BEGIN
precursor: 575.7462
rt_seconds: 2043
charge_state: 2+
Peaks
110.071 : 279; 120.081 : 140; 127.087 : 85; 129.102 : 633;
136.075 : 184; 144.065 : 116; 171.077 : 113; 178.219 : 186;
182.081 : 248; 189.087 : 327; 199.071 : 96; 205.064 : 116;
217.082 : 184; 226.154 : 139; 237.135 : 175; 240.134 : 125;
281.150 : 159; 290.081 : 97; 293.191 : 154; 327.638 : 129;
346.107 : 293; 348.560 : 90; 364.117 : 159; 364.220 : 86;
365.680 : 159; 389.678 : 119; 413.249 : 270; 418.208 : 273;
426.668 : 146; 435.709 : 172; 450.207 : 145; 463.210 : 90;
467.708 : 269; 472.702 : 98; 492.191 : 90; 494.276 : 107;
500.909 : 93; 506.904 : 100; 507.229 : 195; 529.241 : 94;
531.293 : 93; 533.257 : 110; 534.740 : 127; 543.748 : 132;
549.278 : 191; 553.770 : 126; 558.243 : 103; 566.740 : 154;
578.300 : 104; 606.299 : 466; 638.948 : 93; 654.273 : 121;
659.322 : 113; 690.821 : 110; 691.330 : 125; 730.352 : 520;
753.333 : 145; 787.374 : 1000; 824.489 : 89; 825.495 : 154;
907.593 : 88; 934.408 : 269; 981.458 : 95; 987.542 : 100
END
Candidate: DTM[+15.9949]GPSQHVY - 99%
Modified residues: oxidation on M3; Formula: C48H71N13O18S; Calculated monoisotopic mass: 1149.4761 Da; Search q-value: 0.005; Organism: Homo sapiens; Measured neutral mass: 1149.478 Da; Residues whose order the peaks leave open: D1-T2, P5-Q7
What each peak is: imm(H) at 110.071; imm(Y) at 136.075; y1 at 182.081; a2 at 189.087; b2-H2O at 199.071; int. M[+15.9949]G at 205.064; b2 at 217.082; int. HV at 237.135; y2 at 281.150; b3-H2O at 346.107; b3 at 364.117; y6++ at 365.680; y3 at 418.208; b8-H2O++ at 426.668; y8-CH4SO++ at 435.709; int. PSQH at 450.207; y8++ at 467.708; y4-NH3 at 529.241; precursor-CH4SO++ at 543.748; int. PSQHV at 549.278; precursor-H2O++ at 566.740; y6 at 730.352; y7 at 787.374; y8 at 934.408

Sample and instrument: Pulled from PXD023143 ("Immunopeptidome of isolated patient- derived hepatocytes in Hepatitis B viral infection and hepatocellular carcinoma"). Organism of origin: Homo sapiens. Conditions of this sample: extract: HLA-I bound peptides (immunoprecipitation). Digestion enzyme: none used. The spectra come from Orbitrap Fusion Lumos, and fragmentation was by HCD.